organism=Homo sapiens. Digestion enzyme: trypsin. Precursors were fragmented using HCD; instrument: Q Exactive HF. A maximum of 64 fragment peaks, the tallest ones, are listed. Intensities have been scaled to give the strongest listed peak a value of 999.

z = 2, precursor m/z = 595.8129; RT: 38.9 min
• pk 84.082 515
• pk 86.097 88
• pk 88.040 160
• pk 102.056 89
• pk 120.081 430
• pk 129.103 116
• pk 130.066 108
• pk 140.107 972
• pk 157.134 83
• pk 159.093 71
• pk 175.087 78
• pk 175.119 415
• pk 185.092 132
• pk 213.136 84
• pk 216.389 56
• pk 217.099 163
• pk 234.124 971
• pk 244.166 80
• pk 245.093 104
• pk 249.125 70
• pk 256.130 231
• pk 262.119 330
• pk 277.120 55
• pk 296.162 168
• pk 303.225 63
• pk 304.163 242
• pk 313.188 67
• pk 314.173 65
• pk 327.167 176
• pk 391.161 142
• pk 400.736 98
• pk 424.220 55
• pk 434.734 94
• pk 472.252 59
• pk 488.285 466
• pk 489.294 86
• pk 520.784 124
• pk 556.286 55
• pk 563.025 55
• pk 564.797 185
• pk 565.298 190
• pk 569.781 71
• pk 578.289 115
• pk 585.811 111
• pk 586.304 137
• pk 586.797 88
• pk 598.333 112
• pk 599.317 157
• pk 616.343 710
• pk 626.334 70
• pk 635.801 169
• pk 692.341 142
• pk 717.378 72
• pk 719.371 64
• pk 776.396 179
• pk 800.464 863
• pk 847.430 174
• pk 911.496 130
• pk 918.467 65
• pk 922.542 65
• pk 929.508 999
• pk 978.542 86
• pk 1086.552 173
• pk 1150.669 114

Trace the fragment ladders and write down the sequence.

The precursor sits at m/z 595.8129 with charge 2+, so the neutral mass is 1189.611 Da.

y ladder, starting at 19.018 for water plus a proton, read from the C-terminus:
y1 175.119: +156.101 = R
y2 304.163: +129.044 = E
y 488.285: +184.122 = a gap, perhaps A + L/I
y 616.343: +128.058 = Q
y 800.464: +184.121 = a gap, perhaps A + L/I
y 929.508: +129.044 = E
From the last y ion to the intact peptide (MH+): 261.11 = a gap, perhaps F + N

b series (read from the N-terminus; start 1.007, a proton):
b2 262.119: +261.112 = a gap, perhaps F + N
b3 391.161: +129.042 = E

Sequence with mass gaps: <261.112>E<184.121>Q<184.122>ER.

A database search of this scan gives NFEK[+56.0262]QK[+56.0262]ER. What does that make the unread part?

NF weighs 261.111, for the gap of 261.112.
K[+56.0262] weighs 184.121, for the gap of 184.121.
K[+56.0262] weighs 184.121, for the gap of 184.122.
Whole peptide: calculated 1189.609 Da, measured 1189.611.

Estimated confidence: high
Assigned peaks:
  102.056 imm E
  120.081 imm F
  175.119 y1
  234.124 a2
  245.093 b2-NH3
  249.125 internal FE-CO
  262.119 b2
  277.120 internal FE
  296.162 internal EK[+56.0262]-H2O
  304.163 y2
  313.188 internal K[+56.0262]Q
  314.173 internal EK[+56.0262]
  391.161 b3
  400.736 y5^2
  488.285 y3
  598.333 y4-H2O
  599.317 y4-NH3
  616.343 y4
  800.464 y5
  911.496 y6-H2O
  929.508 y6